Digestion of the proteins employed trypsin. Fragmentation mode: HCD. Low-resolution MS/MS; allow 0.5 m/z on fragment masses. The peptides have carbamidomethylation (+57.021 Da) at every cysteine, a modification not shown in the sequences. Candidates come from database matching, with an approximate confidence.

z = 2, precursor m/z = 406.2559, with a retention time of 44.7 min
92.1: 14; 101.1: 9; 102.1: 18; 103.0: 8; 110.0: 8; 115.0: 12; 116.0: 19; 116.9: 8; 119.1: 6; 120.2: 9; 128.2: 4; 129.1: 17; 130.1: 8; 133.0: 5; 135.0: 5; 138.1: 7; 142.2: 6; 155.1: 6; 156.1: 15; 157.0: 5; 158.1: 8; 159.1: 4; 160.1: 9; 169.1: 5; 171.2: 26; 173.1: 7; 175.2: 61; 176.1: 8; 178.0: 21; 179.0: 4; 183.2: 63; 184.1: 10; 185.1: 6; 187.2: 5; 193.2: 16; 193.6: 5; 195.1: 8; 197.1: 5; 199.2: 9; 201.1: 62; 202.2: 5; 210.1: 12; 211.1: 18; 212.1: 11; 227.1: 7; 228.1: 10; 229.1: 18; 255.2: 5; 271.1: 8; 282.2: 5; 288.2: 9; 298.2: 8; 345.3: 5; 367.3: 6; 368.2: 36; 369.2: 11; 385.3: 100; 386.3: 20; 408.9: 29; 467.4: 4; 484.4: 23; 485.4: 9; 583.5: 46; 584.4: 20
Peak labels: {"102.1": "a1", "158.1": "y1-NH3", "175.2": "y1", "201.1": "a2", "211.1": "b2-H2O", "229.1": "b2", "288.2": "y2", "367.3": "y3-H2O", "368.2": "y3-NH3", "369.2": "y3-NH3 isotope", "385.3": "y3", "386.3": "y3 isotope", "467.4": "y4-NH3", "484.4": "y4", "485.4": "y4 isotope", "583.5": "y5", "584.4": "y5 isotope"}
Match: EVVVPIR, 0.50 or EVVVPLR, 0.50
Observed mass: 810.497 Da